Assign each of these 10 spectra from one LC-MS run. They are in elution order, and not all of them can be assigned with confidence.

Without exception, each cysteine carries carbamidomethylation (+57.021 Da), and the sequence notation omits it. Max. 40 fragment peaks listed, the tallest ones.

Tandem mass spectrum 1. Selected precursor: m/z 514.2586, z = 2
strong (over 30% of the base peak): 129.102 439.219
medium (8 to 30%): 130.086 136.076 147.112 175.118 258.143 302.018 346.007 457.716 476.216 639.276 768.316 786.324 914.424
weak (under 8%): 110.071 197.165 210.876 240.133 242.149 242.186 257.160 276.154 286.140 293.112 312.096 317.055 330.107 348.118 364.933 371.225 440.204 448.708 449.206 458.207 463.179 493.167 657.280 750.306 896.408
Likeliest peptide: unknown

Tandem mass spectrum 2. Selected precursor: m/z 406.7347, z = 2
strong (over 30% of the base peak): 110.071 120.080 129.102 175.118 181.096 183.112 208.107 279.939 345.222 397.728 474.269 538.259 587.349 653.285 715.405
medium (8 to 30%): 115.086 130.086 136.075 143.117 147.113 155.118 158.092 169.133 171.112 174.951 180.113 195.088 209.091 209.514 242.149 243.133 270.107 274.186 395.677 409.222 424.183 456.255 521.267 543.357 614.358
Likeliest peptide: QPLEAVR
Match probability: 95%
Peaks accounted for:
175.118 → y1
274.186 → y2
345.222 → y3
474.269 → y4
587.349 → y5
158.092 → y1-17
456.255 → y4-18
208.107 → b2-18
209.091 → b2-17
521.267 → b5-18
397.728 → p-18^2
143.117 → internal AV-28
171.112 → internal AV
243.133 → internal LE

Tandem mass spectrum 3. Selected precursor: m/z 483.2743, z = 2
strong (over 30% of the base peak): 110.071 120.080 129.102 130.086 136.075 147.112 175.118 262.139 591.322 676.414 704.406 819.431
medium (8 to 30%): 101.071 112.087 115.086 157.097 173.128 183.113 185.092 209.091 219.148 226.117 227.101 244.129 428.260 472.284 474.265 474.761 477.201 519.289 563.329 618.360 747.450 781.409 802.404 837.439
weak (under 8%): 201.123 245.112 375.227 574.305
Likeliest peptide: WLKYLDK
Match probability: 35%
Peaks accounted for:
147.112 → y1
262.139 → y2
375.227 → y3
428.260 → b3
591.322 → b4
704.406 → b5
819.431 → b6
129.102 → y1-18
130.086 → y1-17
244.129 → y2-18
245.112 → y2-17
574.305 → b4-17
802.404 → b6-17
563.329 → a4
676.414 → a5
474.265 → p-18^2
474.761 → p-17^2
136.075 → imm(Y)

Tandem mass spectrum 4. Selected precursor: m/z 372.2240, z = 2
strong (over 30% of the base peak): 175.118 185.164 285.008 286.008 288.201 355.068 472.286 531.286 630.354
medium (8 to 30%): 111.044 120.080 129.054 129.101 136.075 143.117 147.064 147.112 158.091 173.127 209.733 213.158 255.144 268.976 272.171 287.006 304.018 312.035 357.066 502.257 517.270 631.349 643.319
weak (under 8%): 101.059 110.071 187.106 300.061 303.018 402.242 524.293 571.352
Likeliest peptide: IVGADLR
Match probability: 60%
Peaks accounted for:
175.118 → y1
288.201 → y2
531.286 → y5
630.354 → y6
213.158 → b2
158.091 → y1-17
185.164 → a2

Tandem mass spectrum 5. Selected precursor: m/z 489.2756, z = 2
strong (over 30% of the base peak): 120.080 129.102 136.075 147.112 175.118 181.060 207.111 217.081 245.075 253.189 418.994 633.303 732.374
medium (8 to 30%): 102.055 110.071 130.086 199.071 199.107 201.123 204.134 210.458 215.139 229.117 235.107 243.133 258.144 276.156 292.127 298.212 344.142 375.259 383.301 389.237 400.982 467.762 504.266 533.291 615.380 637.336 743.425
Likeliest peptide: none found

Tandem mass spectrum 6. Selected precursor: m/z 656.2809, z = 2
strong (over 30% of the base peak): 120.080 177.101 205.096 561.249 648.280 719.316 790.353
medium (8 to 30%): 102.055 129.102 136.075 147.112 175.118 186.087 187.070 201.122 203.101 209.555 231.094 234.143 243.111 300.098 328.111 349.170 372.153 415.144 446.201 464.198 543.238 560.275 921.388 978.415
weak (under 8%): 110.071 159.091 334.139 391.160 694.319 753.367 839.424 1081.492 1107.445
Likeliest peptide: unidentified

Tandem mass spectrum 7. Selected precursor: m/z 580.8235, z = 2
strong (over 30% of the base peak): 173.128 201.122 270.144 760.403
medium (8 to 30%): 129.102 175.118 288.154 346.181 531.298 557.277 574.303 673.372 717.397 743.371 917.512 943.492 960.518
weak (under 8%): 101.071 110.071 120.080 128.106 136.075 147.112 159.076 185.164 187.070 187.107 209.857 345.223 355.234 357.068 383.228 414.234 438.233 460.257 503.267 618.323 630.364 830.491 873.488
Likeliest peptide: unassigned

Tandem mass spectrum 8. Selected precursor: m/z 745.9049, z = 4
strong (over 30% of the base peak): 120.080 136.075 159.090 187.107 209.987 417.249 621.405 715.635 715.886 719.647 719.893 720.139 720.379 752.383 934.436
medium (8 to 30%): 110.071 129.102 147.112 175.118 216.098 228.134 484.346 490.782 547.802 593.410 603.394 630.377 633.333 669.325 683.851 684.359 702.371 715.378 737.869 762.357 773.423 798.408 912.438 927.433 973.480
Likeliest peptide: unknown

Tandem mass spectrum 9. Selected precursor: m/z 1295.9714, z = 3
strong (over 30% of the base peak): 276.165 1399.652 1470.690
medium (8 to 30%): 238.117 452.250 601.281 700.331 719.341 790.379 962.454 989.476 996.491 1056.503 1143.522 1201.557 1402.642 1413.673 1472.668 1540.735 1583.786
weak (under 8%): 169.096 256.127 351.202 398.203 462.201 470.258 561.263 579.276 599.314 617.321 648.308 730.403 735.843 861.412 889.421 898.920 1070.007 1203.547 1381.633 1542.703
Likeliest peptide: none found

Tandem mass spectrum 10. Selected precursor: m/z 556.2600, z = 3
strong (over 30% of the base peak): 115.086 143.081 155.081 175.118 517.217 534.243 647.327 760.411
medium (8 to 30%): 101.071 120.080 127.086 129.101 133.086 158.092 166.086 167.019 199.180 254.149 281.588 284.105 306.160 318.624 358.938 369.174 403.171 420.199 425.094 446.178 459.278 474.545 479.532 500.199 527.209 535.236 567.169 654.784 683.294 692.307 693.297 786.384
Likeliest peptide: unidentified

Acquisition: Protease for the digest: trypsin. Spectra from Q Exactive HF-X.